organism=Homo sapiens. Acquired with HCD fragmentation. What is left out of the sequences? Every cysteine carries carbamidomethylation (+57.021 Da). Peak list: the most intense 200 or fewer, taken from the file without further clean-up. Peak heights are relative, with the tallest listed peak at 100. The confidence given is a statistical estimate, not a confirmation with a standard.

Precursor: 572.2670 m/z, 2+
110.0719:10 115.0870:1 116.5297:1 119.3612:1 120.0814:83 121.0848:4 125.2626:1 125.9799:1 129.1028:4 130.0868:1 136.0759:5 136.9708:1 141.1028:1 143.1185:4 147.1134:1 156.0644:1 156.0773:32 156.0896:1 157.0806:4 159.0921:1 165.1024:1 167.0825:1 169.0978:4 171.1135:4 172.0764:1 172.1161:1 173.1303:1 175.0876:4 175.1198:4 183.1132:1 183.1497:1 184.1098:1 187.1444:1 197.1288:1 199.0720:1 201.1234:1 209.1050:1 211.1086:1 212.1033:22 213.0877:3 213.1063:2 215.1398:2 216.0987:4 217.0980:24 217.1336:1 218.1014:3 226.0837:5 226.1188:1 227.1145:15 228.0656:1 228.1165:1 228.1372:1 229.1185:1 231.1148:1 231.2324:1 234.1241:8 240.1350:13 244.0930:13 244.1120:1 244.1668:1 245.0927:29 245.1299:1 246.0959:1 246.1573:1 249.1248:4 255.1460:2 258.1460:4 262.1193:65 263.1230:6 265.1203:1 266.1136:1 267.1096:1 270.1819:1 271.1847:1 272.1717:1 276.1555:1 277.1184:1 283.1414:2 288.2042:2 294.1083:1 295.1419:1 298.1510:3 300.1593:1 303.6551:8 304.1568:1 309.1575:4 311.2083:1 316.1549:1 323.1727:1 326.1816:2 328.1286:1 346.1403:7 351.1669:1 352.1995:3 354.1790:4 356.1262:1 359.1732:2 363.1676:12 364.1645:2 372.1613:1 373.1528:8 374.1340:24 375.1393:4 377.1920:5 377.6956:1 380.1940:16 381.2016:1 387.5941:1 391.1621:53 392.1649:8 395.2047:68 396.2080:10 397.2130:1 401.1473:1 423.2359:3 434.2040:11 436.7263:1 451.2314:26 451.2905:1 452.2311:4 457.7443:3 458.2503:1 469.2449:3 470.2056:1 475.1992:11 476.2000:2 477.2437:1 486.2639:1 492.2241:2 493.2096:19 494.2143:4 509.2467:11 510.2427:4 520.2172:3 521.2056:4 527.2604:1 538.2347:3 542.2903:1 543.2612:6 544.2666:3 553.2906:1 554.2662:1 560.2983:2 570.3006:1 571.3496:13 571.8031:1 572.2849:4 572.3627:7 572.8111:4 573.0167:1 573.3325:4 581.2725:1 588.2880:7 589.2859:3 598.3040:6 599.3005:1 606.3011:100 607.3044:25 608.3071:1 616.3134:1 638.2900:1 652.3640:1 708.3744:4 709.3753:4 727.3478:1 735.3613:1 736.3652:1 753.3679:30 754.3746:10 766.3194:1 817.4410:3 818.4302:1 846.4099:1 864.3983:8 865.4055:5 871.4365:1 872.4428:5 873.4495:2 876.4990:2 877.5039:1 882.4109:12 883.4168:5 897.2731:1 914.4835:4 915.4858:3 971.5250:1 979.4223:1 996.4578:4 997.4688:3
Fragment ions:
m/z 156.0773: y1
m/z 227.1145: y2
m/z 298.1510: y3
m/z 395.2047: y4
m/z 509.2467: y5
m/z 606.3011: y6
m/z 303.6551: y6 2+
m/z 753.3679: y7
m/z 377.1920: y7 2+
m/z 882.4109: y8
m/z 996.4578: y9
m/z 262.1193: b2
m/z 391.1621: b3
m/z 538.2347: b4
m/z 209.1050: y2-H2O
m/z 492.2241: y5-NH3
m/z 295.1419: y6-NH3 2+
m/z 864.3983: y8-H2O
m/z 979.4223: y9-NH3
m/z 244.1120: b2-H2O
m/z 245.0927: b2-NH3
m/z 373.1528: b3-H2O
m/z 374.1340: b3-NH3
m/z 520.2172: b4-H2O
m/z 521.2056: b4-NH3
m/z 234.1241: a2
m/z 363.1676: a3
m/z 141.1028: int(PA-CO)
m/z 169.0978: int(PA)
m/z 184.1098: int(PN-CO)
m/z 212.1033: int(PN)
m/z 216.0987: int(NE-CO)
m/z 217.1336: int(FP-CO)
m/z 226.0837: int(NE-H2O)
m/z 240.1350: int(PAA)
m/z 244.0930: int(NE)
m/z 245.1299: int(FP)
m/z 249.1248: int(EF-CO)
m/z 277.1184: int(EF)
m/z 283.1414: int(NPA)
m/z 309.1575: int(PNP)
m/z 354.1790: int(NPAA)
m/z 359.1732: int(FPN)
m/z 380.1940: int(PNPA)
m/z 451.2314: int(PNPAA)
m/z 110.0719: Imm-H
m/z 120.0814: Imm-F
m/z 121.0848: Imm-F M+1
m/z 157.0806: y1 M+1
m/z 213.1063: int(PN) M+1
m/z 228.1165: y2 M+1
m/z 246.0959: b2-NH3 M+1
m/z 263.1230: b2 M+1
m/z 304.1568: y6 2+ M+1
m/z 375.1393: b3-NH3 M+1
m/z 377.6956: y7 2+ M+1
m/z 392.1649: b3 M+1
m/z 396.2080: y4 M+1
m/z 397.2130: y4 M+2
m/z 452.2311: int(PNPAA) M+1
m/z 607.3044: y6 M+1
m/z 608.3071: y6 M+2
m/z 754.3746: y7 M+1
m/z 865.4055: y8-H2O M+1
m/z 883.4168: y8 M+1
m/z 997.4688: y9 M+1
Candidate sequences: {"FNEFPNPAAH": "confident, 99%"}
Theoretical neutral mass: 1142.5145 Da